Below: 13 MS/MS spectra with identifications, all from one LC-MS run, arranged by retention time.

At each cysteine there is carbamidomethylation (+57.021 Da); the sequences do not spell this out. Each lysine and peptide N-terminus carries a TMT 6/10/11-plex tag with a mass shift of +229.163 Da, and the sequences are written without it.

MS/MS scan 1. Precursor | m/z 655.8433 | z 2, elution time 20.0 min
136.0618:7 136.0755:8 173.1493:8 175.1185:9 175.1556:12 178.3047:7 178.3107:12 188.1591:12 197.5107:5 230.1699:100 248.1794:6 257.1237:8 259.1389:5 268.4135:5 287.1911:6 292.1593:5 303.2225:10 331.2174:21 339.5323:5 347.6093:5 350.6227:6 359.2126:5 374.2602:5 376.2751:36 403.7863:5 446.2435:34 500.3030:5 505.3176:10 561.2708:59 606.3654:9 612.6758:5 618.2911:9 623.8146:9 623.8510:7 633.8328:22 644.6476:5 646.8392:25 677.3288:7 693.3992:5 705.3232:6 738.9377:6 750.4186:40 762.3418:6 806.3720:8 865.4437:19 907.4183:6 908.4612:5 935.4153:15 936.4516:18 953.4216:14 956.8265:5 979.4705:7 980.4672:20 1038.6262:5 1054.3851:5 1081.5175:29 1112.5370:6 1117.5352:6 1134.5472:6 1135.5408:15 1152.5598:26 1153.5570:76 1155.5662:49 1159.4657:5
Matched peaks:
376.2751: y1
505.3176: y2
606.3654: y3
693.3992: y4
750.4186: y5
865.4437: y6
980.4672: y7
331.2174: b1
446.2435: b2
561.2708: b3
618.2911: b4
705.3232: b5
806.3720: b6
935.4153: b7
303.2225: a1
677.3288: a5
907.4183: a7
646.8392: parent-H2O^2
230.1699: whole tag
ID: TDDGSTEK
Probability: 99%
Next best: none
Modified residues: only the fixed ones
Theoretical neutral mass: 1309.6767 Da
Source protein: Scaffold attachment factor B1 (Safb, D3YXK2)

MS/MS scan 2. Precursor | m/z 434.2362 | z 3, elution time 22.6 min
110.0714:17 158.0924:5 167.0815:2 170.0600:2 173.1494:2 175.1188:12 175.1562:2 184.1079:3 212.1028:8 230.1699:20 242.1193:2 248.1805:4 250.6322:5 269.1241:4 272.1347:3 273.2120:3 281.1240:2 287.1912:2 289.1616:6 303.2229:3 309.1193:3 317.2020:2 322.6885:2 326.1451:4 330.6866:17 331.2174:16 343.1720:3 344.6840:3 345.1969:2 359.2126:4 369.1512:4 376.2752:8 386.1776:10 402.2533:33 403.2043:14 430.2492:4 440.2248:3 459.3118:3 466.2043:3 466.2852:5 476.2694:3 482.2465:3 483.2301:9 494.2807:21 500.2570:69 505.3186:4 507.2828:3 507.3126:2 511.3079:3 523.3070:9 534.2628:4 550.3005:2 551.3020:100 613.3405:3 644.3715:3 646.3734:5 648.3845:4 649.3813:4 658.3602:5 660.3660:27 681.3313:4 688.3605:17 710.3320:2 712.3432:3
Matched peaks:
175.1188: y1
289.1616: y3
403.2043: y4
500.2570: y5
250.6322: y5^2
613.3405: y6
331.2174: b1
494.2807: b2
551.3020: b3
688.3605: b4
344.6840: b4^2
158.0924: y1-NH3
272.1347: y3-NH3
386.1776: y4-NH3
483.2301: y5-NH3
242.1193: y5-NH3^2
476.2694: b2-H2O
303.2229: a1
466.2852: a2
523.3070: a3
660.3660: a4
184.1079: int. PN-CO
212.1028: int. PN
269.1241: int. PNG
326.1451: int. PNGG
110.0714: imm H
230.1699: whole tag
ID: TYGHIPNGGR
Probability: 99%
Next best: none
Modified residues: only the fixed ones
Theoretical neutral mass: 1299.6887 Da
Source protein: Trehalase (Treh, Q9JLT2)

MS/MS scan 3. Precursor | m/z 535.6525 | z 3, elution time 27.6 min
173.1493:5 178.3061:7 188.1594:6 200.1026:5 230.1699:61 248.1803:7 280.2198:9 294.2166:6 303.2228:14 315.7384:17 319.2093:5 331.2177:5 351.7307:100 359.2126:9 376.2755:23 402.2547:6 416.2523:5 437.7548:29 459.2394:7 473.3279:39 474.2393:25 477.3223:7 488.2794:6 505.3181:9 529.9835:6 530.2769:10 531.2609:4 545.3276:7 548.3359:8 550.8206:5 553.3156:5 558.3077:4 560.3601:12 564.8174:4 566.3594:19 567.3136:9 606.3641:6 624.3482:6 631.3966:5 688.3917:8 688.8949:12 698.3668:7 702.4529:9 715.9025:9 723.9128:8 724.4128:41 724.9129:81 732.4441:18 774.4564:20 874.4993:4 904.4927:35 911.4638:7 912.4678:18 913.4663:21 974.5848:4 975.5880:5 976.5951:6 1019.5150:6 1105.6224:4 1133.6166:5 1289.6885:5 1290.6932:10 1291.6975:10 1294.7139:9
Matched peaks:
376.2755: y1
477.3223: y2
606.3641: y3
774.4564: y5
566.3594: y6^2
359.2126: b1
474.2393: b2
416.2523: b3^2
564.8174: b6^2
331.2177: a1
230.1699: whole tag
ID: EDKPAETK
Probability: 90%
Next best: none
Modified residues: only the fixed ones
Theoretical neutral mass: 1603.9390 Da
Source protein: LIM domain and actin-binding protein 1 (Lima1, Q9ERG0)

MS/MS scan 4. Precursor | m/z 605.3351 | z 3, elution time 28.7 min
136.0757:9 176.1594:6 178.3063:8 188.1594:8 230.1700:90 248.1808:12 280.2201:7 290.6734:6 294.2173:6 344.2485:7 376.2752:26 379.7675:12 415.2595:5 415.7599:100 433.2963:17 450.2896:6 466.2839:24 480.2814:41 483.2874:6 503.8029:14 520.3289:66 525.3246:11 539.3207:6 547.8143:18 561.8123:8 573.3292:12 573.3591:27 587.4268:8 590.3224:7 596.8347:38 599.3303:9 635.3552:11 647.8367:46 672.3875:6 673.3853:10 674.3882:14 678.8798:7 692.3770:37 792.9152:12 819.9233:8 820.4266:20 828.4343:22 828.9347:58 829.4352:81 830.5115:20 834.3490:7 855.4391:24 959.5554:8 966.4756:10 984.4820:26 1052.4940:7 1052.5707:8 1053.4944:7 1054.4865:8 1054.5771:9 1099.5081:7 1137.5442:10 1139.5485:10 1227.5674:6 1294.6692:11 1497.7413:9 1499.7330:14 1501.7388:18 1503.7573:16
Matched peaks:
376.2752: y1
433.2963: y2
520.3289: y3
635.3552: y4
692.3770: y5
855.4391: y6
984.4820: y7
1099.5081: y8
1227.5674: y9
587.4268: b1
294.2173: b1^2
830.5115: b3
415.7599: b3^2
959.5554: b4
480.2814: b4^2
561.8123: b5^2
590.3224: b6^2
1294.6692: b7
647.8367: b7^2
966.4756: y7-H2O
599.3303: parent-H2O^3
136.0757: imm Y
230.1700: whole tag
ID: KQDEYGDSGK
Probability: 99%
Next best: none
Modified residues: only the fixed ones
Theoretical neutral mass: 1812.9826 Da
Source protein: Calcium-activated chloride channel regulator 4A (Clca4a, Q6Q473)

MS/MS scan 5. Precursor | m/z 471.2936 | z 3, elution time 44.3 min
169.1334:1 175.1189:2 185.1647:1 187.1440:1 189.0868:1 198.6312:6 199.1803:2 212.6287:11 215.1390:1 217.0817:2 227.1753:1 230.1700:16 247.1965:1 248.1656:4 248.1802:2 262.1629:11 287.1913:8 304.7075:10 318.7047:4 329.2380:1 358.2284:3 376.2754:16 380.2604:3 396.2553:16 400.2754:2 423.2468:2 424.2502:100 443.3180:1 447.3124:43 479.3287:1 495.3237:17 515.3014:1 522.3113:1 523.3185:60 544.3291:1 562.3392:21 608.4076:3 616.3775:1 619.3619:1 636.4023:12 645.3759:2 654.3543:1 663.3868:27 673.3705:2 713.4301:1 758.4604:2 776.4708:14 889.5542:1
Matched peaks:
376.2754: y1
447.3124: y2
562.3392: y3
663.3868: y4
776.4708: y5
889.5542: y6
287.1913: b1
424.2502: b2
212.6287: b2^2
523.3185: b3
262.1629: b3^2
636.4023: b4
318.7047: b4^2
544.3291: y3-H2O
645.3759: y4-H2O
758.4604: y5-H2O
396.2553: a2
495.3237: a3
608.4076: a4
187.1440: int. LT-CO
189.0868: int. TD-CO
199.1803: int. IL-CO
215.1390: int. LT
217.0817: int. TD
227.1753: int. IL
230.1700: whole tag
ID: GHVILTDAK
Probability: 99%
Next best: none
Modified residues: only the fixed ones
Theoretical neutral mass: 1410.8600 Da
Source protein: Unconventional myosin-Ia (Myo1a, O88329)

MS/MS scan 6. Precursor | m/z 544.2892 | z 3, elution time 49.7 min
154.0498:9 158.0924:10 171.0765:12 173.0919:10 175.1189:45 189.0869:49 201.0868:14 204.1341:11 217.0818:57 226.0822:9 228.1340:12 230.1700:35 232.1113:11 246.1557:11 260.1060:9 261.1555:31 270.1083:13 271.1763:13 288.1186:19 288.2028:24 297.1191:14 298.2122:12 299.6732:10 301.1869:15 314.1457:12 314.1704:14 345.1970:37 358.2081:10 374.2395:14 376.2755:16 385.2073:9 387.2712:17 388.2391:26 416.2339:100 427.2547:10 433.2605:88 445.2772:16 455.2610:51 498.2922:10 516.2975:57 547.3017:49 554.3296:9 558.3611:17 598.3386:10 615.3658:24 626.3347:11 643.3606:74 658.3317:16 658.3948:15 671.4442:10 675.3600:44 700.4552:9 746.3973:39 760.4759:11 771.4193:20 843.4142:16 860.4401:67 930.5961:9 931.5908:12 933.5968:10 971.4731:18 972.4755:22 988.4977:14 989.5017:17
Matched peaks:
175.1189: y1
288.2028: y2
387.2712: y3
547.3017: y4
675.3600: y5
746.3973: y6
860.4401: y7
988.4977: y8
345.1970: b1
416.2339: b2
643.3606: b4
771.4193: b5
158.0924: y1-NH3
271.1763: y2-NH3
658.3317: y5-NH3
843.4142: y7-NH3
971.4731: y8-NH3
626.3347: b4-NH3
388.2391: a2
516.2975: a3
615.3658: a4
228.1340: int. QV
232.1113: int. CV-CO
260.1060: int. CV
314.1457: int. QNA
230.1700: whole tag
972.4755: y8-NH3 13C
989.5017: y8 13C
ID: DAQVQNAQCVLR
Probability: 99%
Next best: none
Modified residues: only the fixed ones
Theoretical neutral mass: 1629.8460 Da
Source protein: Keratin, type I cytoskeletal 20 (Krt20, Q9D312)

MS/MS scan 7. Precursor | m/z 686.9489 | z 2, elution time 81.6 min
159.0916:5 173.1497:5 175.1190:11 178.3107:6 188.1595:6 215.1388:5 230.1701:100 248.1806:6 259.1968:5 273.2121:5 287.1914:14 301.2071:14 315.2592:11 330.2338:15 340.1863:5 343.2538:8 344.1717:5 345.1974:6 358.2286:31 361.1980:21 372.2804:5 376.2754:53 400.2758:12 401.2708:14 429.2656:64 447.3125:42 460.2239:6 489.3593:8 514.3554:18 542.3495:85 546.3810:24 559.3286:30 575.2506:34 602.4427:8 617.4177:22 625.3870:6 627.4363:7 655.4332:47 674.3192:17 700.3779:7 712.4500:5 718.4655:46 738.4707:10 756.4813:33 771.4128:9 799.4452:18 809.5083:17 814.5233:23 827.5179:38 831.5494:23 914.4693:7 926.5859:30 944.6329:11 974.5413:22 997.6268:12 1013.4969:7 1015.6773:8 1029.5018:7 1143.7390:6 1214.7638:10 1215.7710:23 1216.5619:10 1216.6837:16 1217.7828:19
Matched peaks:
376.2754: y1
447.3125: y2
546.3810: y3
617.4177: y4
718.4655: y5
831.5494: y6
944.6329: y7
1015.6773: y8
287.1914: b1
358.2286: b2
429.2656: b3
542.3495: b4
655.4332: b5
756.4813: b6
827.5179: b7
926.5859: b8
997.6268: b9
814.5233: y6-NH3
738.4707: b6-H2O
809.5083: b7-H2O
259.1968: a1
330.2338: a2
401.2708: a3
514.3554: a4
627.4363: a5
215.1388: int. IT
230.1701: whole tag
ID: GAALITAVAK
Probability: 99%
Next best: none
Modified residues: only the fixed ones
Theoretical neutral mass: 1371.8855 Da
Source protein: Hexokinase HKDC1 (Hkdc1, Q91W97)
Likely interfering peptide: DDDVPLEWR (2+, m/z 687.35): y1 175.1190, y2 361.1980, b2 460.2239, b3 575.2506, b4 674.3192, y5 700.3779, y6 799.4452, y7 914.4693, b7 1013.4969, y8 1029.5018

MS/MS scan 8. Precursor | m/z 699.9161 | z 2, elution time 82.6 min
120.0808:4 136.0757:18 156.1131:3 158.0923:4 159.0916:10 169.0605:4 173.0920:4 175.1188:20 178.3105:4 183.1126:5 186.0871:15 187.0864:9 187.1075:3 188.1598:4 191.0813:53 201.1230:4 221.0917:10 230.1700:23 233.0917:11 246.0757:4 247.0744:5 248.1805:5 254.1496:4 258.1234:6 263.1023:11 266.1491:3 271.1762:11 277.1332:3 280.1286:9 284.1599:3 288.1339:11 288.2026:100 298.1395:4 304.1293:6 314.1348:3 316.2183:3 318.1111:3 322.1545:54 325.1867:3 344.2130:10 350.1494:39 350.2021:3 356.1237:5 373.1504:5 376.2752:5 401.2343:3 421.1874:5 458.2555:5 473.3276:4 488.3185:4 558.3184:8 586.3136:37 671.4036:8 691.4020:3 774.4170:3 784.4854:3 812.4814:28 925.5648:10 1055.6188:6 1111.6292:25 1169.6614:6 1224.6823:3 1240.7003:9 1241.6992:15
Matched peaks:
175.1188: y1
288.2026: y2
1055.6188: y10
344.2130: b1
401.2343: b2
458.2555: b3
586.3136: b4
812.4814: b6
925.5648: b7
1111.6292: b9
158.0923: y1-NH3
271.1762: y2-NH3
316.2183: a1
558.3184: a4
784.4854: a6
691.4020: parent-NH3^2
230.1700: whole tag
ID: NGGQILIADLR
Probability: 99%
Next best: none
Modified residues: only the fixed ones
Theoretical neutral mass: 1397.8194 Da
Source protein: Protein SEC13 homolog (Sec13, Q9D1M0)

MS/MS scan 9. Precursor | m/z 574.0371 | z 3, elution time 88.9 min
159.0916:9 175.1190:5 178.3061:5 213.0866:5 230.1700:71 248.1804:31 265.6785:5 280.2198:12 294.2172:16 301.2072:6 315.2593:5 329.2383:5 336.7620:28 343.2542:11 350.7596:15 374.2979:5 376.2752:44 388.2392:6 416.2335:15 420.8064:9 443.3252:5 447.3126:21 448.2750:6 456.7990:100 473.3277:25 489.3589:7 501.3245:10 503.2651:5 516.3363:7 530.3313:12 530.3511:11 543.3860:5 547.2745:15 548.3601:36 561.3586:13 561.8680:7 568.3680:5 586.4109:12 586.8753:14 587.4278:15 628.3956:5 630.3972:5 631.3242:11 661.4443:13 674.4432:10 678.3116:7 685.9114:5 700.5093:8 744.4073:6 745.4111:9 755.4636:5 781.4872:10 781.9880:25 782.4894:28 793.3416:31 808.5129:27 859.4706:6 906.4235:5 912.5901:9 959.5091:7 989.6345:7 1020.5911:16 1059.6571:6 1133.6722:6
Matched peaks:
376.2752: y1
447.3126: y2
548.3601: y3
661.4443: y4
808.5129: y5
1020.5911: y7
1133.6722: y8
587.4278: b1
294.2172: b1^2
700.5093: b2
350.7596: b2^2
912.5901: b4
456.7990: b4^2
1059.6571: b5
530.3313: b5^2
586.8753: b6^2
530.3511: y3-H2O
265.6785: y3-H2O^2
628.3956: b7-H2O^2
213.0866: int. PD
230.1700: whole tag
ID: KLPDFLTAK
Probability: 99%
Next best: none
Modified residues: only the fixed ones
Theoretical neutral mass: 1719.0903 Da
Source protein: Apoptosis inhibitor 5 (Api5, O35841)

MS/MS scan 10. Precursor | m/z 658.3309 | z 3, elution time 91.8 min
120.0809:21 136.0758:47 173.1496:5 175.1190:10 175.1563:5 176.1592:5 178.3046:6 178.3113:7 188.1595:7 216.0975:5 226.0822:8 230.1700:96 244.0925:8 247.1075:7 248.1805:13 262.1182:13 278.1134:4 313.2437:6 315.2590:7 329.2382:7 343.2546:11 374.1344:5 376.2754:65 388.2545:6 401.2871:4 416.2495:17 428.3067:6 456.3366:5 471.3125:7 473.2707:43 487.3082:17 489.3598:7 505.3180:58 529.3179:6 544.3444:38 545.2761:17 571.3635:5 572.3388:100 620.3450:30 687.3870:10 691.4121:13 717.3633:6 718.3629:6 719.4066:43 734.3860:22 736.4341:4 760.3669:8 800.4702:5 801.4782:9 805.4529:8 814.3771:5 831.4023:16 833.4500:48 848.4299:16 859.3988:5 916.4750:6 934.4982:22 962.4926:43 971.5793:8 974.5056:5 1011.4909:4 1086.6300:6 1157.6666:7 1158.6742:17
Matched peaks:
376.2754: y1
505.3180: y2
620.3450: y3
734.3860: y4
848.4299: y5
1011.4909: y6
416.2495: b1
473.2707: b2
572.3388: b3
719.4066: b4
833.4500: b5
962.4926: b6
487.3082: y2-H2O
717.3633: y4-NH3
831.4023: y5-NH3
388.2545: a1
544.3444: a3
691.4121: a4
805.4529: a5
934.4982: a6
216.0975: int. NE-CO
226.0822: int. NE-H2O
244.0925: int. NE
262.1182: int. FN
278.1134: int. YN
120.0809: imm F
136.0758: imm Y
230.1700: whole tag
ID: WGVFNEYNNDEK
Probability: 99%
Next best: none
Modified residues: only the fixed ones
Theoretical neutral mass: 1971.9732 Da
Source protein: Calcium-activated chloride channel regulator 1 (Clca1, Q9D7Z6)

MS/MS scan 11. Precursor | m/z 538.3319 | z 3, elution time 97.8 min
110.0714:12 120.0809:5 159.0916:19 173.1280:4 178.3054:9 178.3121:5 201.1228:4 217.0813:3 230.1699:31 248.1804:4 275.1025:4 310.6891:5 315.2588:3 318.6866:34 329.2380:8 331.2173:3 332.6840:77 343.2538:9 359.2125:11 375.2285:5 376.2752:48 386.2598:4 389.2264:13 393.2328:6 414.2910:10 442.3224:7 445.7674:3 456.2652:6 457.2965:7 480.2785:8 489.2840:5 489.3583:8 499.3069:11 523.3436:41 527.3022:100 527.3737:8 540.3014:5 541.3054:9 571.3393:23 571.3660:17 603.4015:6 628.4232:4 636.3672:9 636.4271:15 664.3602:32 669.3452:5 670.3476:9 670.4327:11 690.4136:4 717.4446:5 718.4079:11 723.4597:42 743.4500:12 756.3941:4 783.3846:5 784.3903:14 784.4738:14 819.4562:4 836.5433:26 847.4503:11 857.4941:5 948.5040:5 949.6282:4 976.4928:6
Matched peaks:
376.2752: y1
523.3436: y2
636.4271: y3
723.4597: y4
836.5433: y5
949.6282: y6
359.2125: b1
456.2652: b2
527.3022: b3
664.3602: b4
332.6840: b4^2
389.2264: b5^2
445.7674: b6^2
489.2840: b7^2
480.2785: b7-H2O^2
331.2173: a1
499.3069: a3
636.3672: a4
173.1280: int. LS-CO
201.1228: int. LS
110.0714: imm H
120.0809: imm F
230.1699: whole tag
ID: EPAHLLSLFK
Probability: 99%
Next best: none
Modified residues: only the fixed ones
Theoretical neutral mass: 1611.9754 Da
Source protein: Scinderin (Scin, Q60604)

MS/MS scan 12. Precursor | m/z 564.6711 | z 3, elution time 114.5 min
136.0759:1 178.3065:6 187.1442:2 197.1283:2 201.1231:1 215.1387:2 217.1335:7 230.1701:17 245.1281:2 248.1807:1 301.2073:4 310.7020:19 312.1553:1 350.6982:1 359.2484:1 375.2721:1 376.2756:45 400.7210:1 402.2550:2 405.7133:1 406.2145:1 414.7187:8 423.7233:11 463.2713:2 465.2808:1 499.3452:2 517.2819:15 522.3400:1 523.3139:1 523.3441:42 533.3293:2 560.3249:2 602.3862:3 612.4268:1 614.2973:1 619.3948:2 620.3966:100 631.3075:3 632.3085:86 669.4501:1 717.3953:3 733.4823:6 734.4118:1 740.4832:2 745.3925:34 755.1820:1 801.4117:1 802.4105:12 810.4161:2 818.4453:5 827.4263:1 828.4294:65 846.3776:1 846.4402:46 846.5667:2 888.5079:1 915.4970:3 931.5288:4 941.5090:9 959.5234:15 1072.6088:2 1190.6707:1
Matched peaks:
376.2756: y1
523.3441: y2
620.3966: y3
310.7020: y3^2
733.4823: y4
846.5667: y5
301.2073: b1
402.2550: b2
517.2819: b3
632.3085: b4
745.3925: b5
846.4402: b6
959.5234: b7
1072.6088: b8
359.2484: y1-NH3
602.3862: y3-H2O
522.3400: y7-NH3^2
614.2973: b4-H2O
828.4294: b6-H2O
941.5090: b7-H2O
717.3953: a5
818.4453: a6
931.5288: a7
187.1442: int. IT-CO
197.1283: int. IT-H2O
215.1387: int. IT
217.1335: int. PF-CO
245.1281: int. PF
230.1701: whole tag
ID: ATDDITLLPFK
Probability: 99%
Next best: none
Modified residues: only the fixed ones
Theoretical neutral mass: 1690.9911 Da
Source protein: Unconventional myosin-VIIb (Myo7b, Q99MZ6)

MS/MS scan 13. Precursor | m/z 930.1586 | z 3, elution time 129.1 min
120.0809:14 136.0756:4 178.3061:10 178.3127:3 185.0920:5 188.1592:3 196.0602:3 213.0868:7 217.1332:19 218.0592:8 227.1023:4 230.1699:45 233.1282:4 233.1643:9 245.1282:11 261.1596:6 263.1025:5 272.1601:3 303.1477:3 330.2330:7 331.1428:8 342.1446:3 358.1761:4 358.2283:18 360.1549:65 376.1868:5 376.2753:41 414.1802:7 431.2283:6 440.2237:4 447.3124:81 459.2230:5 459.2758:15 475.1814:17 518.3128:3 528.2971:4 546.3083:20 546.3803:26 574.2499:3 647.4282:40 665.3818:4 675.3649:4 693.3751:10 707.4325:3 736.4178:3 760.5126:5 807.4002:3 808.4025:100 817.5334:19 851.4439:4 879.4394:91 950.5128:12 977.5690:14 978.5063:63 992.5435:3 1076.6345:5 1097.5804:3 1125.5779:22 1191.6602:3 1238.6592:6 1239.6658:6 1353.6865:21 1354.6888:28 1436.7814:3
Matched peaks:
376.2753: y1
447.3124: y2
546.3803: y3
647.4282: y4
760.5126: y5
817.5334: y6
977.5690: y7
1076.6345: y8
1191.6602: y9
358.2283: b1
459.2758: b2
546.3083: b3
693.3751: b4
808.4025: b5
879.4394: b6
978.5063: b7
1125.5779: b8
1238.6592: b9
1353.6865: b10
528.2971: b3-H2O
675.3649: b4-H2O
330.2330: a1
518.3128: a3
665.3818: a4
851.4439: a6
950.5128: a7
1097.5804: a8
185.0920: int. DP-CO
213.0868: int. DP
217.1332: int. PF-CO
218.0592: int. CG
233.1643: int. FL-CO
245.1282: int. PF
261.1596: int. FL
263.1025: int. FD
272.1601: int. GLT
331.1428: int. CGL
360.1549: int. DPF
376.1868: int. FLD
459.2230: int. PFDV
475.1814: int. DPFD
120.0809: imm F
230.1699: whole tag
1239.6658: b9 13C
1354.6888: b10 13C
ID: QTSFDAVFLDPFDVCGLTVAK
Probability: 99%
Next best: none
Modified residues: only the fixed ones
Theoretical neutral mass: 2787.4559 Da
Source protein: UDP-glucuronosyltransferase 1A7 (Ugt1a7, Q6ZQM8)

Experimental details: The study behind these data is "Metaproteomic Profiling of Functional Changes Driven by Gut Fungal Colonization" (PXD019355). Derived from Mus musculus. Gnotobiotic mice were colonized with a bacterial consortium, a fungal consortium, both, or kept germ-free to study how gut fungi change the host proteome. Jejunal tissue was analysed with TMT 6-plex labelling, with several samples mixed in each run. Jejunal tissue lysed by bead-beating, trypsin digested, TMT 6-plex labelled, C18 nanoLC 120 min gradient, Orbitrap Fusion Lumos with MS2 and MS3 (SPS) acquisition. Sample conditions: material: jejunal tissue. Enzymatic digestion was performed using trypsin. For these measurements the instrument was Orbitrap Fusion Lumos and fragmentation was done by HCD.